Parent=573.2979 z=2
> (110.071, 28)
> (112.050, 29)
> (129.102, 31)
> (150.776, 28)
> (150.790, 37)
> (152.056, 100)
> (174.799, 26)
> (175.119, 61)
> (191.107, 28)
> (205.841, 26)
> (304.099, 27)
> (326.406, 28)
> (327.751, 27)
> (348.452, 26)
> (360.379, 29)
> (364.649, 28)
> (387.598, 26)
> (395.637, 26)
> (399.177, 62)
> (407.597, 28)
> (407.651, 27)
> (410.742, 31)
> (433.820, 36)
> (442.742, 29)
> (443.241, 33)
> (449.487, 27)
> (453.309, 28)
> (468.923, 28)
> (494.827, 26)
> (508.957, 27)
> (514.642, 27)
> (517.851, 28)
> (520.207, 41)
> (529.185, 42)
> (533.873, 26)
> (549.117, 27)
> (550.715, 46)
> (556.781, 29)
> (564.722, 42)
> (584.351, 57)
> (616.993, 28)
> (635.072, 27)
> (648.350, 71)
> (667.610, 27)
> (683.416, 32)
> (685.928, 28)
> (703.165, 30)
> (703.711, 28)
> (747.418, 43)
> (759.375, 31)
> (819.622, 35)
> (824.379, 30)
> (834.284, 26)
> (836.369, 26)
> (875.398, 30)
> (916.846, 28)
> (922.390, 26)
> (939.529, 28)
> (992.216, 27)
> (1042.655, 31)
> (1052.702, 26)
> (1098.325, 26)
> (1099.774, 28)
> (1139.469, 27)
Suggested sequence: FNHVVNM(+15.99)IR [probable, 90%]
Elemental formula: C50H80N16O13S
Theoretical neutral mass: 1144.5811 Da
Intensity explained: 20%
Bonds covered: 4 of 8
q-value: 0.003
Residues whose order the peaks leave open: F1-N2, V5-I8
Ion assignments: 110.07 = H immonium, 175.12 = y(1), 399.18 = b(3), 410.74 = y(7)-CH4SO++, 442.74 = y(7)++, 584.35 = y(5)-CH4SO, 648.35 = y(5), 683.42 = y(6)-CH4SO, 747.42 = y(6)

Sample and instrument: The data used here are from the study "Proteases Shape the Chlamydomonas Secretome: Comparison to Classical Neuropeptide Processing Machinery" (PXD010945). Sampled organism(s): Chlamydomonas reinhardtii. Soluble secretome of mating Chlamydomonas reinhardtii gametes (plus and minus mixed) was analysed to find proteases and cleaved extracellular matrix proteins such as pherophorins. Proteins were fractionated by SDS-PAGE gel slices and identified by LC-MS/MS. Runs are replicate secretome preparations without a comparison between conditions. Sample conditions: material: soluble secretome of mating gametes; extract: SDS-PAGE gel slice, tryptic digest. The protease here was trypsin. Mass spectrometer used: Orbitrap Fusion.